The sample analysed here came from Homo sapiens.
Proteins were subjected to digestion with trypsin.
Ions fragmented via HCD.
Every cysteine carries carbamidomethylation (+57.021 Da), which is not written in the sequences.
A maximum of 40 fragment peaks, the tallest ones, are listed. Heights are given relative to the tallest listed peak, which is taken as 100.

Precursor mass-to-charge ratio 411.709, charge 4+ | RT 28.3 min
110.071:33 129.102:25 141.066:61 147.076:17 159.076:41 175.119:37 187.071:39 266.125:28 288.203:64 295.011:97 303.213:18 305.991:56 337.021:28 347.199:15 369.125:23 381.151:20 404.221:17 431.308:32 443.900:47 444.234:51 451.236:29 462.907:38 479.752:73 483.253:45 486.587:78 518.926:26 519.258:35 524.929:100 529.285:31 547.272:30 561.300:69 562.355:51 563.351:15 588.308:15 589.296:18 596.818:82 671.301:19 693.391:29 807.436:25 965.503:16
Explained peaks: 110.071 is H immonium | 159.076 is a(2) | 175.119 is y(1) | 187.071 is b(2) | 266.125 is int(AGH) | 303.213 is y(2) | 347.199 is y(5)^2+ | 381.151 is int(DAGH) | 404.221 is y(6)^2+ | 431.308 is y(3) | 443.900 is y(12)^3+ | 444.234 is y(12)^3+ M+1 | 462.907 is y(13)^3+ | 483.253 is y(8)^2+ | 486.587 is y(14)^3+ | 524.929 is y(15)^3+ | 561.300 is y(10)^2+ | 588.308 is y(11)-17^2+ | 596.818 is y(11)^2+ | 671.301 is b(14)^2+ | 693.391 is y(5) | 807.436 is y(6) | 965.503 is y(8)
Likeliest peptide: ADAGHAGVSANMMKKR [0.99]
Mods: none; Theoretical neutral mass: 1642.8032 Da; Explained intensity: 57%; Backbone bonds with an ion: 12 of 15; From protein: Spindlin-1 (SPIN1, Q9Y657); Species: Homo sapiens; Observed mass: 1642.807 Da; Order not shown by the fragments: G7-V8, S9-A10